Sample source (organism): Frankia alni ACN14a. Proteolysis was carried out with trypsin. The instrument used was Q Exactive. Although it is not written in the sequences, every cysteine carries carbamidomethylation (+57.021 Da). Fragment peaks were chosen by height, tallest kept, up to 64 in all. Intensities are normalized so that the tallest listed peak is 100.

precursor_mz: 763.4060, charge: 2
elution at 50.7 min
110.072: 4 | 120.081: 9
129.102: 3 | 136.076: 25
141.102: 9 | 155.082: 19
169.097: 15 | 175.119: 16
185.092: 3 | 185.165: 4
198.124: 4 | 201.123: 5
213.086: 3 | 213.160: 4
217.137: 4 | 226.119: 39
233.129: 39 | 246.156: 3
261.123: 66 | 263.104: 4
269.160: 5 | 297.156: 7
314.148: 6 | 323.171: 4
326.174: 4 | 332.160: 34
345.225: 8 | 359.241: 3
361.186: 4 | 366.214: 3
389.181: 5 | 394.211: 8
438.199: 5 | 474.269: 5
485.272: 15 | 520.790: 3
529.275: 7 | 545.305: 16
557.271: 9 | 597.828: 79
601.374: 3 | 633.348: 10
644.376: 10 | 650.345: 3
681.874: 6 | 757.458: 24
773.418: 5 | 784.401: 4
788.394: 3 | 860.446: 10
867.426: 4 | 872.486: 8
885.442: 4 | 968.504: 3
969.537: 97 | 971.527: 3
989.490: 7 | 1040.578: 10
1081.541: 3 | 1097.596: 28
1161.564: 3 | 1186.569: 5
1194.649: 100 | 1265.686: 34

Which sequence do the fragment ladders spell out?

A precursor at m/z 763.4060 with charge 2+ means a neutral mass of 1524.797 Da.

Reading from the C-terminal end, the y series starts at water plus a proton (19.018):
y1 175.119: +156.101 = R
y2 246.156: +71.037 = A
y3 345.225: +99.069 = V
y4 474.269: +129.044 = E
y5 545.305: +71.036 = A
y6 644.376: +99.071 = V
y7 757.458: +113.082 = L/I
y8 872.486: +115.028 = D
y9 969.537: +97.051 = P
y10 1040.578: +71.041 = A
y11 1097.596: +57.018 = G
y12 1194.649: +97.053 = P
y13 1265.686: +71.037 = A
Gap from the last y ion to MH+: 260.12 = maybe L/I + M(+15.99), or P + Y; order not shown

b series from the N-terminal end, starting value H+ (1.007):
b2 261.123: +260.116 = maybe L/I + M(+15.99), or P + Y; order not shown
b3 332.160: +71.037 = A
b? 557.271: +225.111 = maybe P + Q; order not shown

Result: [260.116 Da]APGAPDLVAEVAR, incomplete where a mass is shown. Any L could be I.

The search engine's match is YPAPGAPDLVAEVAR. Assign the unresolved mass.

YP weighs 260.116, for the gap of 260.116.
Whole peptide: calculated 1524.794 Da, measured 1524.797.

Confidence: 99%
What each peak is: y1 = 175.119, y2 = 246.156, y3 = 345.225, y4 = 474.269, y5 = 545.305, y6 = 644.376, y7 = 757.458, y8 = 872.486, y9 = 969.537, y9++ = 485.272, y10 = 1040.578, y10++ = 520.790, y11 = 1097.596, y12 = 1194.649, y12++ = 597.828, y13 = 1265.686, y13++ = 633.348, y14++ = 681.874, b2 = 261.123, b3 = 332.160, b6 = 557.271, b3-H2O = 314.148, a2 = 233.129, a6 = 529.275, int PA-CO = 141.102, int PG = 155.082, int PA = 169.097, int PD-CO = 185.092, int LV-CO = 185.165, int PD = 213.086, int LV = 213.160, int APG = 226.119, int APGA = 297.156, int PAPG = 323.171, int PDL = 326.174, int PAPGA = 394.211, int PGAPD = 438.199, imm. Y = 136.076